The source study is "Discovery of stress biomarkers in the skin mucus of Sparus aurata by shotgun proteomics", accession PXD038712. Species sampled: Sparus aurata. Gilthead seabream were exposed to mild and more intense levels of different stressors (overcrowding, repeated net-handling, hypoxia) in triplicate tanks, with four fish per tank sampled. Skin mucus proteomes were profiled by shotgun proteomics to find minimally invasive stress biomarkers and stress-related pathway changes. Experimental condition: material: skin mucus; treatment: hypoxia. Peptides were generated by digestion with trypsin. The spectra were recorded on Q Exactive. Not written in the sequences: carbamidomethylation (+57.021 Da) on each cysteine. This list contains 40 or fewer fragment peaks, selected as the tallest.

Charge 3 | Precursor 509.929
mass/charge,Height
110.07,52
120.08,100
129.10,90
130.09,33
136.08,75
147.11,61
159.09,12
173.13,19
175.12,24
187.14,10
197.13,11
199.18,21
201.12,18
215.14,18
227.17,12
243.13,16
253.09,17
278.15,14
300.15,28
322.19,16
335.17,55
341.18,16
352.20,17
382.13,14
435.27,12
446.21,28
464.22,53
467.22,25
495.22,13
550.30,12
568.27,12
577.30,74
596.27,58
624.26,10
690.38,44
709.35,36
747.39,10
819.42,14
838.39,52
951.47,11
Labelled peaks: y1 +K at 147.11 | y2 +M at 278.15 | y3 +G at 335.17 | y4 +E at 464.22 | y5 +I at 577.30 | y6 +I at 690.38 | y7 +E at 819.42 | b2 +TL at 215.14 | b3 +H at 352.20 | b4 +D at 467.22 | b5 +E at 596.27 | b6 +L at 709.35 | b7 +E at 838.39 | b8 +I at 951.47 | y1-H2O at 129.10 | y1-NH3 at 130.09 | y4-H2O at 446.21 | b2-H2O at 197.13 | a2 at 187.14 | a5 at 568.27 | int II-CO at 199.18 | int II at 227.17 | int EL at 243.13 | int HD at 253.09 | int IEG at 300.15 | int HDE at 382.13 | int LHDE at 495.22 | H immonium at 110.07
Proposed peptide: TLHDELEIIEGMK - 99%
Mods: none | Elemental formula: C66H110N16O23S | Calculated mass: 1526.7650 Da | Intensity explained: 73% | Bonds covered: 11 of 12 | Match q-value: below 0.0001 | Residues the ladder does not order: T1-L2